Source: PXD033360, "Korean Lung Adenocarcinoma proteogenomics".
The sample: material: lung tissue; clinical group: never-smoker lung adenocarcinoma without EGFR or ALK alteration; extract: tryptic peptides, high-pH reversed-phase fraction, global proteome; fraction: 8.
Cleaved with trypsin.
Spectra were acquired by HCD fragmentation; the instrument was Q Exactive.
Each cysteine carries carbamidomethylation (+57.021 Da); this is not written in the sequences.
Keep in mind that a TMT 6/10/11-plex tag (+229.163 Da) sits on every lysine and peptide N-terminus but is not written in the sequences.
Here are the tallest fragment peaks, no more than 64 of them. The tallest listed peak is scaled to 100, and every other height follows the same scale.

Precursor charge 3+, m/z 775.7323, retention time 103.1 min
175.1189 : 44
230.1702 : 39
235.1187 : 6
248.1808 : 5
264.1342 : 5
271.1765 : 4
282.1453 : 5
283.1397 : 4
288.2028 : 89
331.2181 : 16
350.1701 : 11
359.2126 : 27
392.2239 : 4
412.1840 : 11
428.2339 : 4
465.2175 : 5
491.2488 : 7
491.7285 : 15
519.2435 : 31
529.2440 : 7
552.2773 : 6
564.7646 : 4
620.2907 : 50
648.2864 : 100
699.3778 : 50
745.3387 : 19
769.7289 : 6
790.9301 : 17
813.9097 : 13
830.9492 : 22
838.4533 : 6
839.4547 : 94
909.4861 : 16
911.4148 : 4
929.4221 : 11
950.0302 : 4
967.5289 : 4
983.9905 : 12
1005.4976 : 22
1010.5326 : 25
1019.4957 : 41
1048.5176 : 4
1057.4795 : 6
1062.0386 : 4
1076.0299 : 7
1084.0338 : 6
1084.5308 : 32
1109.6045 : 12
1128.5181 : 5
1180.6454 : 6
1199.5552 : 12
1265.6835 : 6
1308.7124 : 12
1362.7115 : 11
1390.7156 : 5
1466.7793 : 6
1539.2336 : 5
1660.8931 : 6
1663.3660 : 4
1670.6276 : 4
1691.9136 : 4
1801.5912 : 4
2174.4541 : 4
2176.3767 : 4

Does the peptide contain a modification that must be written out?
Negative.

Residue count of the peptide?
The peptide has 20 residues.

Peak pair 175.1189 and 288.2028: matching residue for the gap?
With a residue mass of 113.0841, leucine or isoleucine (L/I) matches the gap of 113.0839.

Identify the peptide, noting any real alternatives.
ECEPPSAGAAVTARPGQEIR (very high)

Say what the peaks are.
y1: 175.1189
tag ion: 230.1702
int(PPS-H2O): 264.1342
y2-NH3: 271.1765
int(PPS): 282.1453
int(PGQ): 283.1397
y2: 288.2028
a1: 331.2181
b1: 359.2126
int(PGQE): 412.1840
a2: 491.2488
b2: 519.2435
a3: 620.2907
b3: 648.2864
y6: 699.3778
b4: 745.3387
parent-H2O+++: 769.7289
y16++: 790.9301
b14++: 813.9097
y17-NH3++: 830.9492
y7-NH3: 838.4533
y17++: 839.4547
y8-NH3: 909.4861
b6-H2O: 911.4148
b6: 929.4221
y19++: 983.9905
y9-NH3: 1010.5326
b18++: 1019.4957
b8: 1057.4795
b19++: 1076.0299
y10-NH3: 1109.6045
b9: 1128.5181
y11-NH3: 1180.6454
b10: 1199.5552
y13-NH3: 1308.7124
y15-NH3: 1466.7793

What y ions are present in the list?
y1, y2, y6, y16, y17 and y19.

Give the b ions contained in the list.
b1, b2, b3, b4, b6, b8, b9, b10, b14, b18 and b19.

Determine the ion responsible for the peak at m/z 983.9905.
m/z 983.9905 is due to y19++, that is, the last 19 residues (CEPPSAGAAVTARPGQEIR), charge 2+.